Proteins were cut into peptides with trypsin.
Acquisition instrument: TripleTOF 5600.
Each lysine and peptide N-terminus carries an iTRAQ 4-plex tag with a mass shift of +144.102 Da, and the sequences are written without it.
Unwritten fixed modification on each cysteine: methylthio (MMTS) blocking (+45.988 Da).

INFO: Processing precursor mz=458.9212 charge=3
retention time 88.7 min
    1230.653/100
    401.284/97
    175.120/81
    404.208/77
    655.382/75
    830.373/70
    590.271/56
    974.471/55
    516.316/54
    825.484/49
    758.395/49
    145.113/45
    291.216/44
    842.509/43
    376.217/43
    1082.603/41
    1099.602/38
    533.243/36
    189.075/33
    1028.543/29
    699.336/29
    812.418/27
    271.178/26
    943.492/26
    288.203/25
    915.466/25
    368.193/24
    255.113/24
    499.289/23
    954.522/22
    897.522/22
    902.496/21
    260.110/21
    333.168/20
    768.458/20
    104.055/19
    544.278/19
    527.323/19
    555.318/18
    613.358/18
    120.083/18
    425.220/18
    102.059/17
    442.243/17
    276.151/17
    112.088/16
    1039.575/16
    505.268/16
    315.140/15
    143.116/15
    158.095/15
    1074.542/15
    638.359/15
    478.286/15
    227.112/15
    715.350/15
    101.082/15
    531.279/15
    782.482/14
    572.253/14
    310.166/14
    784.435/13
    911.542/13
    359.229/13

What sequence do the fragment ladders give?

With a charge of 3+, the precursor at m/z 458.9212 amounts to 1373.742 Da as a neutral molecule.

y-ion series, C-terminus onward, starting at 19.018 (water plus a proton):
y1 175.120: +156.102 = R
y2 288.203: +113.083 = L/I
y3 401.284: +113.081 = L/I
y4 516.316: +115.032 = D
y? 842.509: +326.193 = a gap of unknown composition
y? 1099.602: +257.093 = a mass that would fit E + Q
From the end of the y ladder to the whole peptide (MH+): 275.15 = M with the terminal +144.10

The b ions, taken from the N-terminus, build up from a proton (1.007):
b1 276.151: +275.144 = M with the terminal +144.10
b2 333.168: +57.017 = G
b3 404.208: +71.040 = A
b4 533.243: +129.035 = E
b5 590.271: +57.028 = G
b? 974.471: +384.200 = a gap of unknown composition
MH+ - H2O - last b ion: 382.27 = a gap of unknown composition

The complement of y 516.316 lies 269.17 from b 590.271: a mass that would fit L/I + R

Reading, N- to C-terminus: MGAEG<gap 269.17>DLLR (unresolved stretches are given as masses). L stands for leucine or isoleucine, which have the same mass.

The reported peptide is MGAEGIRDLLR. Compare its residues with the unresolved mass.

IR accounts for the 269.17 gap (calc. 269.185).
Total: 1373.757 Da calculated, 1373.742 Da from the precursor.

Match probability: 0.99
Fragment assignments: imm M at 104.055; y1-17 at 158.095; y1 at 175.120; y2-17 at 271.178; b1 at 276.151; y2 at 288.203; b2 at 333.168; a3 at 376.217; y3 at 401.284; b3 at 404.208; y4-17 at 499.289; y4 at 516.316; b4 at 533.243; b9^2 at 544.278; b5-18 at 572.253; b5 at 590.271; y5-17 at 655.382; y6-17 at 768.458; y7-17 at 825.484; y7 at 842.509; y8-17 at 954.522; b8 at 974.471; y10-17 at 1082.603; y10 at 1099.602